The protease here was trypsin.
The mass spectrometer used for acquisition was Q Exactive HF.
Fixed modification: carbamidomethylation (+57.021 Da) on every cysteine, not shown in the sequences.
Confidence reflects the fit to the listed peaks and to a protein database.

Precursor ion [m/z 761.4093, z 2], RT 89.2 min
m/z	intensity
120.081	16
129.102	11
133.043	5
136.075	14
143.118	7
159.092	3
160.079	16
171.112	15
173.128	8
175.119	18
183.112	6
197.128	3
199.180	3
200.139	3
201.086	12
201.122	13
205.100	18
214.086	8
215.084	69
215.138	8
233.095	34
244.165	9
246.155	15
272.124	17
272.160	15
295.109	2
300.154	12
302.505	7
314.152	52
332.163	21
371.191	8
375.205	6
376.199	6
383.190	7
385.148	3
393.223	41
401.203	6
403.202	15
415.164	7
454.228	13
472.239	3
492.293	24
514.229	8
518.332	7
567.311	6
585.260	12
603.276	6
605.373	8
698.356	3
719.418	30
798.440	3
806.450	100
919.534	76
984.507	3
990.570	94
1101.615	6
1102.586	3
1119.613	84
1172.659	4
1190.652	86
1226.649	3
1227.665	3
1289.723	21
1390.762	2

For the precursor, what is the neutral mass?
Subtract 1.00728 from the m/z and multiply the result by 2: 1520.804 Da.

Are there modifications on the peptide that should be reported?
Negative.

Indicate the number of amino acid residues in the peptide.
Its length is 14 residues.

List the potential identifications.
MTVAEALSNLVFAR (confident)

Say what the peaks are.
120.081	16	immonium F
129.102	11	unknown
133.043	5	unknown
136.075	14	unknown
143.118	7	VA-CO internal
159.092	3	unknown
160.079	16	unknown
171.112	15	VA internal
173.128	8	TV-CO internal
175.119	18	y1
183.112	6	TV-H2O internal
197.128	3	unknown
199.180	3	unknown
200.139	3	unknown
201.086	12	AE internal
201.122	13	TV internal
205.100	18	a2
214.086	8	unknown
215.084	69	b2-H2O
215.138	8	unknown
233.095	34	b2
244.165	9	unknown
246.155	15	y2
272.124	17	AEA internal
272.160	15	TVA internal
295.109	2	unknown
300.154	12	VAE internal
302.505	7	unknown
314.152	52	b3-H2O
332.163	21	b3
371.191	8	VAEA internal
375.205	6	a4
376.199	6	y3-NH3
383.190	7	unknown
385.148	3	unknown
393.223	41	y3
401.203	6	TVAE internal
403.202	15	b4
415.164	7	unknown
454.228	13	unknown
472.239	3	unknown
492.293	24	y4
514.229	8	b5-H2O
518.332	7	unknown
567.311	6	unknown
585.260	12	unknown
603.276	6	b6
605.373	8	y5
698.356	3	b7-H2O
719.418	30	y6
798.440	3	unknown
806.450	100	y7
919.534	76	y8
984.507	3	unknown
990.570	94	y9
1101.615	6	unknown
1102.586	3	y10-NH3
1119.613	84	y10
1172.659	4	unknown
1190.652	86	y11
1226.649	3	unknown
1227.665	3	unknown
1289.723	21	y12
1390.762	2	y13

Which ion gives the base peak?
m/z: 806.450 | Ion: y7 | Description: the last 7 residues (SNLVFAR), charge 1+

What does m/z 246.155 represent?
The peak at m/z 246.155 is assigned to y2, which represents the last 2 residues (AR), charge 1+.

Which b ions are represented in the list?
b2, b3, b4 and b6.

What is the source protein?
Phosphoribosylformylglycinamidine synthase (A0A7M7QV66), residues 739 to 752.